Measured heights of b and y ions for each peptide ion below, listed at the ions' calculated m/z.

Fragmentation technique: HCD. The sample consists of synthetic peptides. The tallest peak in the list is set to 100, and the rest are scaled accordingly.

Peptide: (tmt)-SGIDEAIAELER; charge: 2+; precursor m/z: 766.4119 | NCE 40
mz = 175.119 y = 94 id = y1 / mz = 304.162 y = 8 id = y2 / mz = 317.202 y = 19 id = b1 / mz = 374.224 y = 25 id = b2
mz = 417.246 y = 42 id = y3 / mz = 487.308 y = 21 id = b3 / mz = 602.335 y = 75 id = b4 / mz = 617.325 y = 13 id = y5
mz = 730.409 y = 8 id = y6 / mz = 731.377 y = 56 id = b5 / mz = 801.446 y = 31 id = y7 / mz = 802.414 y = 100 id = b6
mz = 915.498 y = 39 id = b7 / mz = 930.489 y = 50 id = y8 / mz = 986.536 y = 22 id = b8 / mz = 1045.516 y = 18 id = y9
mz = 1115.578 y = 26 id = b9 / mz = 1215.622 y = 13 id = y11 / mz = 1357.705 y = 12 id = b11

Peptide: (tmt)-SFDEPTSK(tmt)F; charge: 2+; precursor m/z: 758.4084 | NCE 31
mz = 317.202 y = 18 id = b1 / mz = 464.271 y = 9 id = b2 / mz = 523.344 y = 9 id = y2 / mz = 579.298 y = 100 id = b3
mz = 610.376 y = 12 id = y3 / mz = 675.869 y = 30 id = b8^2+ / mz = 708.340 y = 47 id = b4 / mz = 711.424 y = 5 id = y4
mz = 805.393 y = 3 id = b5 / mz = 808.477 y = 62 id = y5 / mz = 906.441 y = 5 id = b6 / mz = 937.519 y = 44 id = y6
mz = 993.473 y = 3 id = b7 / mz = 1052.546 y = 10 id = y7 / mz = 1199.615 y = 10 id = y8

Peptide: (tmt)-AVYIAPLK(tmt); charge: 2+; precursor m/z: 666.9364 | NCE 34
mz = 301.207 y = 44 id = b1 / mz = 376.276 y = 31 id = y1 / mz = 400.276 y = 55 id = b2 / mz = 489.360 y = 4 id = y2
mz = 563.339 y = 58 id = b3 / mz = 586.413 y = 100 id = y3 / mz = 657.450 y = 70 id = y4 / mz = 676.423 y = 53 id = b4
mz = 747.460 y = 54 id = b5 / mz = 770.534 y = 25 id = y5 / mz = 844.513 y = 1 id = b6 / mz = 933.597 y = 27 id = y6
mz = 957.597 y = 5 id = b7 / mz = 1032.666 y = 13 id = y7

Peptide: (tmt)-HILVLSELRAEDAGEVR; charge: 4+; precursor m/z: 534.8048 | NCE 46
mz = 175.119 y = 22 id = y1 / mz = 184.118 y = 4 id = b1^2+ / mz = 240.660 y = 4 id = b2^2+ / mz = 274.187 y = 33 id = y2
mz = 297.202 y = 3 id = b3^2+ / mz = 367.229 y = 100 id = b1 / mz = 460.251 y = 2 id = y4 / mz = 480.313 y = 58 id = b2
mz = 531.289 y = 23 id = y5 / mz = 558.294 y = 9 id = y10^2+ / mz = 593.397 y = 21 id = b3 / mz = 622.815 y = 1 id = y11^2+
mz = 646.315 y = 4 id = y6 / mz = 666.331 y = 7 id = y12^2+ / mz = 692.466 y = 4 id = b4 / mz = 722.873 y = 6 id = y13^2+
mz = 772.407 y = 4 id = y14^2+ / mz = 775.358 y = 4 id = y7 / mz = 846.395 y = 9 id = y8

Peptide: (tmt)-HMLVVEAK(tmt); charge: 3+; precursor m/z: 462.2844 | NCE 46
mz = 184.118 y = 4 id = b1^2+ / mz = 249.638 y = 5 id = b2^2+ / mz = 306.180 y = 2 id = b3^2+ / mz = 367.229 y = 100 id = b1
mz = 376.276 y = 24 id = y1 / mz = 447.313 y = 27 id = y2 / mz = 498.270 y = 71 id = b2 / mz = 576.355 y = 17 id = y3
mz = 611.354 y = 26 id = b3 / mz = 675.424 y = 5 id = y4 / mz = 710.422 y = 4 id = b4

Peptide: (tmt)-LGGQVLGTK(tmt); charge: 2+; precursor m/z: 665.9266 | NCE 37
mz = 343.254 y = 55 id = b1 / mz = 376.276 y = 52 id = y1 / mz = 400.276 y = 25 id = b2 / mz = 457.297 y = 26 id = b3
mz = 477.323 y = 27 id = y2 / mz = 534.345 y = 91 id = y3 / mz = 585.356 y = 100 id = b4 / mz = 647.429 y = 73 id = y4
mz = 684.424 y = 71 id = b5 / mz = 746.497 y = 27 id = y5 / mz = 797.508 y = 43 id = b6 / mz = 854.530 y = 19 id = b7
mz = 874.556 y = 6 id = y6 / mz = 931.577 y = 11 id = y7 / mz = 955.577 y = 10 id = b8 / mz = 988.599 y = 44 id = y8

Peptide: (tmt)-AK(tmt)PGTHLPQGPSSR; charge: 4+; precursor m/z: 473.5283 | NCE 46
mz = 175.119 y = 59 id = y1 / mz = 223.622 y = 6 id = y4^2+ / mz = 262.151 y = 11 id = y2 / mz = 301.207 y = 24 id = b1
mz = 329.736 y = 48 id = b2^2+ / mz = 349.183 y = 10 id = y3 / mz = 364.688 y = 5 id = y7^2+ / mz = 378.263 y = 2 id = b3^2+
mz = 406.773 y = 66 id = b4^2+ / mz = 446.236 y = 24 id = y4 / mz = 457.297 y = 100 id = b5^2+ / mz = 503.257 y = 98 id = y5
mz = 525.827 y = 22 id = b6^2+ / mz = 631.316 y = 43 id = y6 / mz = 658.465 y = 20 id = b2 / mz = 728.369 y = 64 id = y7
mz = 812.539 y = 7 id = b4 / mz = 841.453 y = 3 id = y8 / mz = 913.587 y = 8 id = b5

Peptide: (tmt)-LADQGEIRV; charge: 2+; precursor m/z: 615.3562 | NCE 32
mz = 118.086 y = 1 id = y1 / mz = 274.187 y = 4 id = y2 / mz = 343.254 y = 24 id = b1 / mz = 387.271 y = 76 id = y3
mz = 414.291 y = 12 id = b2 / mz = 516.314 y = 1 id = y4 / mz = 529.318 y = 100 id = b3 / mz = 556.817 y = 28 id = b8^2+
mz = 573.336 y = 4 id = y5 / mz = 657.377 y = 10 id = b4 / mz = 701.394 y = 65 id = y6 / mz = 714.398 y = 10 id = b5
mz = 816.421 y = 8 id = y7 / mz = 843.441 y = 55 id = b6 / mz = 887.458 y = 13 id = y8 / mz = 956.525 y = 7 id = b7

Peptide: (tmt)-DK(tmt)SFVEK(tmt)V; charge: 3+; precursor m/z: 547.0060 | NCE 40
mz = 118.086 y = 4 id = y1 / mz = 345.197 y = 88 id = b1 / mz = 351.731 y = 26 id = b2^2+ / mz = 352.231 y = 6 id = y4^2+
mz = 395.247 y = 44 id = b3^2+ / mz = 468.781 y = 99 id = b4^2+ / mz = 469.281 y = 47 id = y6^2+ / mz = 475.344 y = 77 id = y2
mz = 518.316 y = 58 id = b5^2+ / mz = 582.837 y = 73 id = b6^2+ / mz = 604.387 y = 83 id = y3 / mz = 647.910 y = 100 id = y7^2+
mz = 702.455 y = 10 id = b2 / mz = 703.455 y = 44 id = y4 / mz = 789.487 y = 7 id = b3 / mz = 850.524 y = 31 id = y5
mz = 936.555 y = 27 id = b4 / mz = 937.556 y = 48 id = y6 / mz = 1035.624 y = 10 id = b5 / mz = 1164.667 y = 12 id = b6